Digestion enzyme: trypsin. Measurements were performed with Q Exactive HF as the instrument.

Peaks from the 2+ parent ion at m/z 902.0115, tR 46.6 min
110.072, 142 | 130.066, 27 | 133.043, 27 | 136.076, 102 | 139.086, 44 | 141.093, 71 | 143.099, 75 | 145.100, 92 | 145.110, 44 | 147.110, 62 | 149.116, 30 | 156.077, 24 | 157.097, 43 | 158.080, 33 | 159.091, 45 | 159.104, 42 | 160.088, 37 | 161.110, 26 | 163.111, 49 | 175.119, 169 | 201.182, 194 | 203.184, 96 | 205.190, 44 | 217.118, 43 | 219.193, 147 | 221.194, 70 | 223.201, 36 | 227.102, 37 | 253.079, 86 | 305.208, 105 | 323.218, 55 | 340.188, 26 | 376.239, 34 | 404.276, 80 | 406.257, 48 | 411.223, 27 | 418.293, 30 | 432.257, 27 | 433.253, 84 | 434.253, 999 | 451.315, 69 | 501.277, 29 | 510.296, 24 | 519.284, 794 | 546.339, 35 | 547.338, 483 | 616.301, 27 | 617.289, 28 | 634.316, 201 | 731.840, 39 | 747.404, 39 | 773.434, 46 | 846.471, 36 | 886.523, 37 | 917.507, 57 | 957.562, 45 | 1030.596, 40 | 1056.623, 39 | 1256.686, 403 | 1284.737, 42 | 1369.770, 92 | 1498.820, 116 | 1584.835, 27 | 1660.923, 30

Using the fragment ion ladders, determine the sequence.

The 2+ precursor ion, m/z 902.0115, has neutral mass 1802.008 Da.

Series: y; read from: C-terminus; start: water plus a proton (19.018):
y1 175.119: +156.101 = R
y? 432.257: +257.138 = a gap (could be R + T, in either order)
y? 519.284: +87.027 = S
y? 634.316: +115.032 = tentatively D
y? 747.404: +113.088 = L/I
y? 846.471: +99.067 = V
y? 917.507: +71.036 = A
y? 1030.596: +113.089 = L/I
y? 1256.686: +226.090 = a gap (could be E + P, in either order)
y? 1369.770: +113.084 = L/I
Intact peptide (MH+) less the final y ion: 433.25 = E with the terminal +304.21

b ladder (N-terminus first), start = proton (1.007):
b1 434.253: +433.246 = E with the terminal +304.21
b2 547.338: +113.085 = L/I
b4 773.434: +226.096 = a gap (could be E + P, in either order)
b5 886.523: +113.089 = L/I
b6 957.562: +71.039 = A
b7 1056.623: +99.061 = V
b9 1284.737: +228.114 = a gap (could be D + L/I, or E + V, in either order)

The steps fix (+304.21)-EL{226.096}LAVL{115.032}S{257.138}R, where a mass stands for residues that they leave open. Mass does not tell L from I, so L stands for either.

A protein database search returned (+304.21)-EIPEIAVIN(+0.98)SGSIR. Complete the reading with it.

226.096 Da is PE, whose residues add up to 226.095.
115.032 Da is N(+0.98), whose residues add up to 115.027.
257.138 Da is GSI, whose residues add up to 257.138.
Its calculated mass is 1802.009 Da, and the precursor gives 1802.008.

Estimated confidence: 0.99
Labelled peaks:
- 175.119: y1
- 227.102: int(PE)
- 340.188: int(IPE)
- 406.257: a1
- 411.223: int(PEIA)
- 432.257: y4
- 434.253: b1
- 501.277: y5-H2O
- 510.296: int(PEIAV)
- 519.284: y5
- 547.338: b2
- 616.301: y6-H2O
- 617.289: y6-NH3
- 634.316: y6
- 747.404: y7
- 773.434: b4
- 846.471: y8
- 886.523: b5
- 917.507: y9
- 957.562: b6
- 1030.596: y10
- 1056.623: b7
- 1256.686: y12
- 1284.737: b9
- 1369.770: y13